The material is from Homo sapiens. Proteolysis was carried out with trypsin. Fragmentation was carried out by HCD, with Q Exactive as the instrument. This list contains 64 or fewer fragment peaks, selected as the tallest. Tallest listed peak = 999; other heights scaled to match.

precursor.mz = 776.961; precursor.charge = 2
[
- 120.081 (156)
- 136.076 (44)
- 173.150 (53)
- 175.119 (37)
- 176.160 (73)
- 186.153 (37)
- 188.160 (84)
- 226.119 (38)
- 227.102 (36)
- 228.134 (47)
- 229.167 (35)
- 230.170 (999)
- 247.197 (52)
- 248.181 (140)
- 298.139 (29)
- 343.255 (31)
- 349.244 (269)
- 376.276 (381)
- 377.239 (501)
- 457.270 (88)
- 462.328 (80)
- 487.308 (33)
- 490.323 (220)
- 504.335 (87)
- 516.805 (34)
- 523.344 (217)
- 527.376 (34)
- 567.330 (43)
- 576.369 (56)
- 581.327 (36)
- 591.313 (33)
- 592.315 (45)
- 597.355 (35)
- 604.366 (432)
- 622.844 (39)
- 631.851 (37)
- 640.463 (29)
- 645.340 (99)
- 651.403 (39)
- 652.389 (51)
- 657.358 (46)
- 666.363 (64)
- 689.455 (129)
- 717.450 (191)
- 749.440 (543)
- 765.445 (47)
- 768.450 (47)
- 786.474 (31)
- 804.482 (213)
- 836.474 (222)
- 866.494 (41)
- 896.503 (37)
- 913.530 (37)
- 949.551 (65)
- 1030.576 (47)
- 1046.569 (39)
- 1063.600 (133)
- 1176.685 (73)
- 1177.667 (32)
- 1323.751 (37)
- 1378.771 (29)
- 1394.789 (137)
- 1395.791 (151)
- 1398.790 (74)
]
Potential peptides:
1. (tmt)-FINLSPEFK(tmt)	firm
Modified residues: a TMT 6/10/11-plex tag on the N-terminus and a TMT 6/10/11-plex tag on K9; Formula: C69[13C]8H119N13[15N]2O18; Monoisotopic mass: 1551.9067 Da; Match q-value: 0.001; Source protein: Mucin-5AC (MUC5AC, P98088); Location: 1021-1029
Ions assigned:
- cleaved tag, 230.170
- y4, 749.440
- b1, 377.239
- b3, 604.366
- y1, 376.276
- a1, 349.244
- y5, 836.474
- b2, 490.323
- y2, 523.344
- b5, 804.482
- b4, 717.450
- imm. F, 120.081
- y7, 1063.600
- a4, 689.455
- a2, 462.328
- y8, 1176.685
- y6, 949.551
- a3, 576.369
- y3, 652.389
- b7, 1030.576
- int(IN), 228.134
- precursor-NH3++, 768.450
- y7-NH3, 1046.569
- int(PE), 227.102
- b5-H2O, 786.474